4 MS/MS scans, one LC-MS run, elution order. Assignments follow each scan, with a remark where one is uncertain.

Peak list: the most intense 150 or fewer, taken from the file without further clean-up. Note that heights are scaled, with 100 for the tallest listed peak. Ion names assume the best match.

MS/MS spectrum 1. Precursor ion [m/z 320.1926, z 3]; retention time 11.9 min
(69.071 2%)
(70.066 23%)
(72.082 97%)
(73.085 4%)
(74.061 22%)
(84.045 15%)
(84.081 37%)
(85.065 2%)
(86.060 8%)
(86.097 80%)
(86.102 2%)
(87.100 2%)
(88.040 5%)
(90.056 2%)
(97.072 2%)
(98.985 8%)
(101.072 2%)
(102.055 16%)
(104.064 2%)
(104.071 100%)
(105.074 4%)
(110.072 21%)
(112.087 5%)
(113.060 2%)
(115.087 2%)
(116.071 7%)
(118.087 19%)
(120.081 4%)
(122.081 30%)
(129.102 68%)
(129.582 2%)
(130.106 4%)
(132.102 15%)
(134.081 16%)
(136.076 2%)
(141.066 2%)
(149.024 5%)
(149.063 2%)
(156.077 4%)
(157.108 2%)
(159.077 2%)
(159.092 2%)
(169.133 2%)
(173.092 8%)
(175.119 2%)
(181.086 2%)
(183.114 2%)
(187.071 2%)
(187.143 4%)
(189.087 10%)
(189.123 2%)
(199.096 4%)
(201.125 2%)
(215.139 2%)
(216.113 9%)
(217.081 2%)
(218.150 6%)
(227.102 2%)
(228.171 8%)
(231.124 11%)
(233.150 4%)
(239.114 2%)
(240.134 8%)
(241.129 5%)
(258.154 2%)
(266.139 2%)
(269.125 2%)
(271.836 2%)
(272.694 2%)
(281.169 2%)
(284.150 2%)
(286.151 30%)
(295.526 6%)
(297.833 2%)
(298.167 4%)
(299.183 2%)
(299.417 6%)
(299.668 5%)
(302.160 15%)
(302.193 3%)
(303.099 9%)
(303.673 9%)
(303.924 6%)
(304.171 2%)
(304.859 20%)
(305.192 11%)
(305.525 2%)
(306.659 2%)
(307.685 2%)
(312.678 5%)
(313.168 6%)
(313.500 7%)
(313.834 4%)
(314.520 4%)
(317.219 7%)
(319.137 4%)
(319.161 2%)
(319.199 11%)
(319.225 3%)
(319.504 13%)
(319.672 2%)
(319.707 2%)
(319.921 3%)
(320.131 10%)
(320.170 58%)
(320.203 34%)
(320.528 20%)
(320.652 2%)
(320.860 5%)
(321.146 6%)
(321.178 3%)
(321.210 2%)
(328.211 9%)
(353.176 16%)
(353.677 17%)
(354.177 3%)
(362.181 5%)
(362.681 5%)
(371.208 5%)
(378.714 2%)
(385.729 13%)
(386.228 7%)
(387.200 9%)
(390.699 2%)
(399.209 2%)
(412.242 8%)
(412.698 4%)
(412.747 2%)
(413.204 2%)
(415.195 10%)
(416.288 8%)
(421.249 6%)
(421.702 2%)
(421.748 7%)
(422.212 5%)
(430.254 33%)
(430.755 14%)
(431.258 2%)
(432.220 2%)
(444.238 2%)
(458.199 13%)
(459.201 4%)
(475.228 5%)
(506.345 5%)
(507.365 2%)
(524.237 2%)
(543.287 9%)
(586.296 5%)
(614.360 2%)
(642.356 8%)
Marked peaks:
m/z 118.09: y1+
m/z 189.12: y2+
m/z 317.22: y3+
m/z 416.29: y4+
m/z 272.69: y5++
m/z 286.15: b2+
m/z 415.20: b3+
m/z 543.29: b4+
m/z 642.36: b5+
m/z 385.73: b6++
m/z 421.25: b7++
m/z 328.21: y6-H2O++
m/z 269.13: b2-NH3+
m/z 199.10: b3-H2O++
m/z 312.68: b5-H2O++
m/z 313.17: b5-NH3++
m/z 412.24: b7-H2O++
m/z 258.15: a2+
m/z 387.20: a3+
m/z 614.36: a5+
m/z 314.52: precursor-NH3+++
m/z 72.08: imm(V)
m/z 84.05: imm(E-H2O)
m/z 84.08: imm(K-NH3)
m/z 102.06: imm(E)
m/z 112.09: imm(R-NH3)
m/z 73.09: imm(V) M+1
m/z 386.23: b6++ M+1
m/z 412.75: b7-H2O++ M+1
Sequence: REEKVKAV (probable)

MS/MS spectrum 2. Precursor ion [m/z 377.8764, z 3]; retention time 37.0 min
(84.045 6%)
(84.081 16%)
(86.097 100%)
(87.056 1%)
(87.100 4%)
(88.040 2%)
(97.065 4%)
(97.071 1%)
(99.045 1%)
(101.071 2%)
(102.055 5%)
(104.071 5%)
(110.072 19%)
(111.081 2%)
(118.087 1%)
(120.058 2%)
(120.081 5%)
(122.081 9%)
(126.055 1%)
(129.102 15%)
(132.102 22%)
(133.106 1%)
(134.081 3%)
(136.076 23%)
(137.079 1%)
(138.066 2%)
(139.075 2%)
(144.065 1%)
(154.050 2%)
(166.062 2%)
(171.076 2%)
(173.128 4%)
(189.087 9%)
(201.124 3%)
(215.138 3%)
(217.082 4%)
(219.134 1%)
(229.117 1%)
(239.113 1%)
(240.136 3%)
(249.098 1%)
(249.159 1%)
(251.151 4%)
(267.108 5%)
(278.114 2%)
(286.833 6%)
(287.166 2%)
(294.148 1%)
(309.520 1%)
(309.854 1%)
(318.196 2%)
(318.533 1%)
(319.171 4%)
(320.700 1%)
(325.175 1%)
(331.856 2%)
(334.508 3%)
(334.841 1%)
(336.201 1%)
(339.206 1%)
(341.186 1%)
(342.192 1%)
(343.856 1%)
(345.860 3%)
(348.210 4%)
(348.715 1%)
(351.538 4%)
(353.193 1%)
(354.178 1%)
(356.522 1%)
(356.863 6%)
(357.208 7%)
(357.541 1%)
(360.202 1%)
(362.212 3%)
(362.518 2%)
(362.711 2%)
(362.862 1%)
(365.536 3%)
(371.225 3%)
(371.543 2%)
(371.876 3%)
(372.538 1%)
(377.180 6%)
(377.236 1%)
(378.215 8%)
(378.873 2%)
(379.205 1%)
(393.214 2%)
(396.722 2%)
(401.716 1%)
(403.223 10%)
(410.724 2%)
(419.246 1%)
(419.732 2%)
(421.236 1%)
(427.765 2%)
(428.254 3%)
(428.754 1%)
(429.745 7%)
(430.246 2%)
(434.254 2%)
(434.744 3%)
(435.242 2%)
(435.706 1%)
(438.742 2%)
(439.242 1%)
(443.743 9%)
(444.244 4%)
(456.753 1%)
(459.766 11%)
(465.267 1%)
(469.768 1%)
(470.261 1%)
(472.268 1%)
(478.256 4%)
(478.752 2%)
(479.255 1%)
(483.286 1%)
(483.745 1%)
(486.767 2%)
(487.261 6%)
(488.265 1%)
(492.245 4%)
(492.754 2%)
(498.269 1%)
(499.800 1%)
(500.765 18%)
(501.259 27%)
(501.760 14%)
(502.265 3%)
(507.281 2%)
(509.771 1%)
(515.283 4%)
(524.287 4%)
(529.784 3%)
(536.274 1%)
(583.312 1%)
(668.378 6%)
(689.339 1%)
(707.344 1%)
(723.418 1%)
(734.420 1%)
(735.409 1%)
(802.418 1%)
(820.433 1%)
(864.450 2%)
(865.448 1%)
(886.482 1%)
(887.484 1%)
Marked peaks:
m/z 132.10: y1+
m/z 267.11: b2+
m/z 723.42: b6+
m/z 362.21: b6++
m/z 886.48: b7+
m/z 443.74: b7++
m/z 500.77: b8++
m/z 229.12: y2-NH3+
m/z 249.10: b2-H2O+
m/z 239.11: a2+
m/z 371.88: precursor-H2O+++
m/z 173.13: internal SI-CO
m/z 201.12: internal SI
m/z 278.11: internal YN
m/z 84.05: imm(E-H2O)
m/z 84.08: imm(K-NH3)
m/z 86.10: imm(L/I)
m/z 87.06: imm(N)
m/z 102.06: imm(E)
m/z 110.07: imm(H)
m/z 136.08: imm(Y)
m/z 87.10: imm(L/I) M+1
m/z 133.11: y1+ M+1
m/z 137.08: imm(Y) M+1
m/z 362.71: b6++ M+1
m/z 444.24: b7++ M+1
m/z 887.48: b7+ M+1
Sequence: HEKKSIYNL (favoured)

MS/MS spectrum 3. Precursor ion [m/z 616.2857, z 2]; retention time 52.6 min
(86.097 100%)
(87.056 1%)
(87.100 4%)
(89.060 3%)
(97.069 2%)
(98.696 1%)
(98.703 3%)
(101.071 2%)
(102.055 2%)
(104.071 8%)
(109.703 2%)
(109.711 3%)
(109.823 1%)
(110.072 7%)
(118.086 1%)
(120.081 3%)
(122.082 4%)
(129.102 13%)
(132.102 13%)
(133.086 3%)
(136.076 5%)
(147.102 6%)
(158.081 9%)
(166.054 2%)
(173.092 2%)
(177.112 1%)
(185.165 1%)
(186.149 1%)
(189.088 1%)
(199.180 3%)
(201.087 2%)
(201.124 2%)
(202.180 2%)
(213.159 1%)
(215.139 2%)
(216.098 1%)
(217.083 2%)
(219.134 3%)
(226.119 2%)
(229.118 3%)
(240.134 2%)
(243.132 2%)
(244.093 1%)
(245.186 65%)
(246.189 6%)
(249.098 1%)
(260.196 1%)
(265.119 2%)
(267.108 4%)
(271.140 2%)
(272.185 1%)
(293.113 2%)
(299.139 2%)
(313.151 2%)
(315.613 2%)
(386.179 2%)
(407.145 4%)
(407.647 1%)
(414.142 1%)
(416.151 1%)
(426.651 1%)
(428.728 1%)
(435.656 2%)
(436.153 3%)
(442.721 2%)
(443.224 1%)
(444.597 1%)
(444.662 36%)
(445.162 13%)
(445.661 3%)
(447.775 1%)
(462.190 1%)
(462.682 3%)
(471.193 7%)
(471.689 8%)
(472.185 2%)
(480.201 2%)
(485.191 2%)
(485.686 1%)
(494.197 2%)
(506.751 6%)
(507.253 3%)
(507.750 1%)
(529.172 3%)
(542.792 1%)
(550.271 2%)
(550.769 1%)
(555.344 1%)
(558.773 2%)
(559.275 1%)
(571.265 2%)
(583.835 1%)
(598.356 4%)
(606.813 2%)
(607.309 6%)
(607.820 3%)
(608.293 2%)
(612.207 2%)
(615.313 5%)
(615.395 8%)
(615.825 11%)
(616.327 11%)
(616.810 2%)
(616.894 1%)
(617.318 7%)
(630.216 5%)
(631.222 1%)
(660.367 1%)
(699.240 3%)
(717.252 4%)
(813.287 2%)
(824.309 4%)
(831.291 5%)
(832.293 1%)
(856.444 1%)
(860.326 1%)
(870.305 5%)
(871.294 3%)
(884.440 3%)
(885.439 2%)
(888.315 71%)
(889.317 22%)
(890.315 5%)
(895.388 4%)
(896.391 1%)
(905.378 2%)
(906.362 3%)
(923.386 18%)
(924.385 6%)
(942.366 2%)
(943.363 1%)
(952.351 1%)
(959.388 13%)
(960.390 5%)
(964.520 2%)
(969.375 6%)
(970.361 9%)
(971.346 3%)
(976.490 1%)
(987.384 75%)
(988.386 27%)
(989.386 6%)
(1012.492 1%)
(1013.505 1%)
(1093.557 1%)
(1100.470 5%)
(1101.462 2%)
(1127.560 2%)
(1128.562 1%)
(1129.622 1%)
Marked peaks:
m/z 132.10: y1+
m/z 245.19: y2+
m/z 267.11: b2+
m/z 414.14: b3+
m/z 529.17: b4+
m/z 630.22: b5+
m/z 315.61: b5++
m/z 717.25: b6+
m/z 831.29: b7+
m/z 416.15: b7++
m/z 888.32: b8+
m/z 444.66: b8++
m/z 987.38: b9+
m/z 494.20: b9++
m/z 1100.47: b10+
m/z 249.10: b2-H2O+
m/z 612.21: b5-H2O+
m/z 699.24: b6-H2O+
m/z 813.29: b7-H2O+
m/z 407.15: b7-H2O++
m/z 870.31: b8-H2O+
m/z 871.29: b8-NH3+
m/z 435.66: b8-H2O++
m/z 436.15: b8-NH3++
m/z 923.39: b9-CH4SO+
m/z 969.38: b9-H2O+
m/z 970.36: b9-NH3+
m/z 485.19: b9-H2O++
m/z 485.69: b9-NH3++
m/z 860.33: a8+
m/z 959.39: a9+
m/z 185.17: internal VL-CO
m/z 189.09: internal TS
m/z 213.16: internal VL
m/z 217.08: internal DT
m/z 271.14: internal NGV
m/z 86.10: imm(L/I)
m/z 87.06: imm(N)
m/z 102.06: imm(E)
m/z 110.07: imm(H)
m/z 87.10: imm(L/I) M+1
m/z 246.19: y2+ M+1
m/z 407.65: b7-H2O++ M+1
m/z 445.16: b8++ M+1
m/z 445.66: b8++ M+2
m/z 631.22: b5+ M+1
m/z 832.29: b7+ M+1
m/z 889.32: b8+ M+1
m/z 890.32: b8+ M+2
m/z 924.39: b9-CH4SO+ M+1
m/z 960.39: a9+ M+1
m/z 988.39: b9+ M+1
m/z 989.39: b9+ M+2
Sequence: HEM(ox)DTSNGVLL (secure)

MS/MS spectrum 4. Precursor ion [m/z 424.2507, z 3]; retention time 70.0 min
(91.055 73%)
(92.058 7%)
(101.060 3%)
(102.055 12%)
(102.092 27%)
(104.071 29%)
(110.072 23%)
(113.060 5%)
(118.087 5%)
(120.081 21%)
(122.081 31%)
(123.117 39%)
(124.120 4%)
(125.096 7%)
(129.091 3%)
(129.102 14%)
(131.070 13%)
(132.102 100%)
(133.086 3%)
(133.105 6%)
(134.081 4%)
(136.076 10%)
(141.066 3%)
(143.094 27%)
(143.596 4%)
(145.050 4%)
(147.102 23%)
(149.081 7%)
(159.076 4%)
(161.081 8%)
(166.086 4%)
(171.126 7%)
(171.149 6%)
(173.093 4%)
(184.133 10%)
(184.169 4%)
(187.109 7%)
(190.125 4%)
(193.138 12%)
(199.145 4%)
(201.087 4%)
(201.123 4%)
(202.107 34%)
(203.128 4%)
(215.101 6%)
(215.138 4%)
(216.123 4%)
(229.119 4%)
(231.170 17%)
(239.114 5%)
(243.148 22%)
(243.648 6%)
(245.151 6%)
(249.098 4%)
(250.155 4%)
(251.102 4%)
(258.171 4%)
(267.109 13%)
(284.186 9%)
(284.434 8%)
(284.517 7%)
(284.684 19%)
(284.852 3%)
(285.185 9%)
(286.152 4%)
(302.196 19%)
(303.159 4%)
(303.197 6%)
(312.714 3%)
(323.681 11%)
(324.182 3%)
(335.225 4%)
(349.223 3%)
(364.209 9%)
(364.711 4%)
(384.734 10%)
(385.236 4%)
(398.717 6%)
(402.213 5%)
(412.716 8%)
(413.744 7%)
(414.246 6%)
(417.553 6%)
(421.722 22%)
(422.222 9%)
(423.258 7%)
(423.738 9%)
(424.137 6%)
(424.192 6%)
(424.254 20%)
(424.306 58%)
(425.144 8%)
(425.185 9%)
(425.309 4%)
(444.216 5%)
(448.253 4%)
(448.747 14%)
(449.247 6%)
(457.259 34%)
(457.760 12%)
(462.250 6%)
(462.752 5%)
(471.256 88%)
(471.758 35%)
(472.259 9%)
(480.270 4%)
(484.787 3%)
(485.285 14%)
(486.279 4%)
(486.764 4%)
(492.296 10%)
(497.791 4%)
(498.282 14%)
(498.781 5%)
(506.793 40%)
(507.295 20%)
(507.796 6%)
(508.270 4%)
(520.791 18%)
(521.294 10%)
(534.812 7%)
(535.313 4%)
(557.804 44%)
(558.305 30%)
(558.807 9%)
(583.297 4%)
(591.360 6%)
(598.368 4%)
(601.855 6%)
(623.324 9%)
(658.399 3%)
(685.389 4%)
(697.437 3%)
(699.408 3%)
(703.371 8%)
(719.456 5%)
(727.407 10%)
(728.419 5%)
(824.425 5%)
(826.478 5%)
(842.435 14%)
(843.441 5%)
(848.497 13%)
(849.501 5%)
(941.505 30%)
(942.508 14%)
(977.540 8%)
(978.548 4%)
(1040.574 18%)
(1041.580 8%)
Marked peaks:
m/z 132.10: y1+
m/z 231.17: y2+
m/z 286.15: b2+
m/z 485.29: b4+
m/z 243.15: b4++
m/z 598.37: b5+
m/z 727.41: b6+
m/z 364.21: b6++
m/z 842.44: b7+
m/z 421.72: b7++
m/z 941.51: b8+
m/z 471.26: b8++
m/z 1040.57: b9+
m/z 520.79: b9++
m/z 484.79: y9-NH3++
m/z 824.43: b7-H2O+
m/z 412.72: b7-H2O++
m/z 462.25: b8-H2O++
m/z 102.06: imm(E)
m/z 133.11: y1+ M+1
m/z 243.65: b4++ M+1
m/z 364.71: b6++ M+1
m/z 422.22: b7++ M+1
m/z 462.75: b8-H2O++ M+1
m/z 471.76: b8++ M+1
m/z 472.26: b8++ M+2
m/z 521.29: b9++ M+1
m/z 843.44: b7+ M+1
m/z 942.51: b8+ M+1
m/z 1041.58: b9+ M+1
Sequence: REKALEDVVVL (secure)

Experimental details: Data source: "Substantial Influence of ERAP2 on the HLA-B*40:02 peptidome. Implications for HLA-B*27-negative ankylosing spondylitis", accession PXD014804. The biological material was derived from Homo sapiens. Recorded for this sample: strain: HMy2.C1R transfected with HLA-B*40:02; material: B lymphoblastoid cells; extract: HLA class I-bound peptides (W6/32 immunoaffinity, acid elution). Data were acquired on peptides that had not been treated with a protease. Fragmentation: HCD; instrument: Q Exactive.